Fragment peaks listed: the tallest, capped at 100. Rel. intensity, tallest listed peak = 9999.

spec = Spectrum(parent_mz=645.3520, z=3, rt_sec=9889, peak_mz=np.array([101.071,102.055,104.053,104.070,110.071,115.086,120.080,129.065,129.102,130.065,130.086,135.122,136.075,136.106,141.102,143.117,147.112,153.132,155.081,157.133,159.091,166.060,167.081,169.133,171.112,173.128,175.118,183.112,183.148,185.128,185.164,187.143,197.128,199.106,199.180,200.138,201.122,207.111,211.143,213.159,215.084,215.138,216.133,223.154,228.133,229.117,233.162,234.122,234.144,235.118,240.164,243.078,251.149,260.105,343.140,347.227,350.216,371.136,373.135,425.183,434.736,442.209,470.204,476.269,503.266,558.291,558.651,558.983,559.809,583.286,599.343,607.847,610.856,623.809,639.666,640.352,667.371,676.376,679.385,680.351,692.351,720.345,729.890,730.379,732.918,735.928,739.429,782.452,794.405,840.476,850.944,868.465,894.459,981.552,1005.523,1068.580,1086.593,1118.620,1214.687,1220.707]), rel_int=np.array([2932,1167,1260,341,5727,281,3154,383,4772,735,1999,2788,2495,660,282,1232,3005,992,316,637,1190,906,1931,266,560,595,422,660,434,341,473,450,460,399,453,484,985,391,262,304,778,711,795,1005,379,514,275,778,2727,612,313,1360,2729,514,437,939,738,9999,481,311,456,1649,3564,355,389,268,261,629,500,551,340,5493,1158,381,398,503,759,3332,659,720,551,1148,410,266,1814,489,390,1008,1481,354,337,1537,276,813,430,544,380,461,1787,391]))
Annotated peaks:
371.136: b3
110.071: Imm-H
607.847: y11++
129.102: y1-H2O
470.204: b4
676.376: y12++
147.112: y1
101.071: Imm-Q
251.149: int. LH
234.144: y2
130.086: y1-NH3
732.918: y13++
1214.687: y11
442.209: a4
794.405: b14++
243.078: b2
104.053: Imm-M
102.055: Imm-E
720.345: b6
782.452: y14++
223.154: int. LH-CO
201.122: int. LS
347.227: y3
216.133: y2-H2O
215.084: a2
667.371: y12-H2O++
350.216: int. VLH
680.351: b12++
183.112: int. LS-H2O
235.118: int. HP
173.128: int. LS-CO
692.351: a6
583.286: b5
229.117: int. VE
260.105: int. MQ
200.138: int. QV-CO
185.164: int. VL-CO
343.140: a3
729.890: b13++
639.666: prec-NH3+++
623.809: b11++
228.133: int. QV
476.269: y4
850.944: b15++
213.159: int. VL
894.459: b16++
558.291: b10++
Peptide matches:
1. (pyro)-QMQVLHPAARMLVELSK | 99%
Modified residues: cyclisation to pyroglutamate on the N-terminus
Formula: C85H144N24O23S2
Mass error: +3.3 ppm
Matched intensity: 67%
Source protein: T-complex protein 1 subunit delta (CCT4, P50991)
Order not fixed by the main ion series: Q1-M2, P7-R10

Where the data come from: Species sampled: Homo sapiens. Proteomic profiling of the brain-metastatic breast cancer cell line 231-BR, looking for biomarkers and therapeutic targets of brain metastasis. The runs appear to be fractions or samples (S1-S4) with replicate injections. Protease used: trypsin. The fragments were produced by HCD.